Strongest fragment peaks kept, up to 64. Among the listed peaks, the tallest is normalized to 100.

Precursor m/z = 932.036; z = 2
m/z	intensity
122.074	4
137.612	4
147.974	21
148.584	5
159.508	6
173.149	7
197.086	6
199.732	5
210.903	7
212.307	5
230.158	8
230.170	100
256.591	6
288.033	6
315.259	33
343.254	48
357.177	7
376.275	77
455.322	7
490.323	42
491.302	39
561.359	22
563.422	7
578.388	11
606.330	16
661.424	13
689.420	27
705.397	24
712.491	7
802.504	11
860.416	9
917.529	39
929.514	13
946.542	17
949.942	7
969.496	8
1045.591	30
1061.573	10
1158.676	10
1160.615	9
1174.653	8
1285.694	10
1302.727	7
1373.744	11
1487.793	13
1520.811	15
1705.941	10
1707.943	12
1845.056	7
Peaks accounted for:
230.170  whole tag
315.259  a1
343.254  b1
357.177  int QLD
376.275  y1
490.323  b2
491.302  y2
561.359  b3
606.330  y3
661.424  a4
689.420  b4
705.397  y4
802.504  b5
917.529  b6
929.514  y6-NH3
946.542  y6
1045.591  b7
1061.573  y7
1158.676  b8
1174.653  y8
1285.694  y9-NH3
1373.744  y10
1487.793  b11
1520.811  y11
Suggested sequence: [+229.1629]-IFAQLDQIVDDK[+229.1629] 99%
Mods: a TMT 6/10/11-plex tag on the N-terminus and a TMT 6/10/11-plex tag on K12; Theoretical neutral mass: 1862.0555 Da; Explained intensity: 77%; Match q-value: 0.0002

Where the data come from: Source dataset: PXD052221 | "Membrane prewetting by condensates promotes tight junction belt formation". Organism: Canis lupus familiaris. Time-resolved APEX2 proximity proteomics of ZO-1 in MDCK-II cells after a calcium switch, to follow how tight junction composition changes during belt assembly. Samples are compared with the calcium-depleted state (time zero) using TMT10plex labelling. Sample details: strain: MDCK-II. Protein cleavage by trypsin. The instrument used was Orbitrap Fusion Lumos.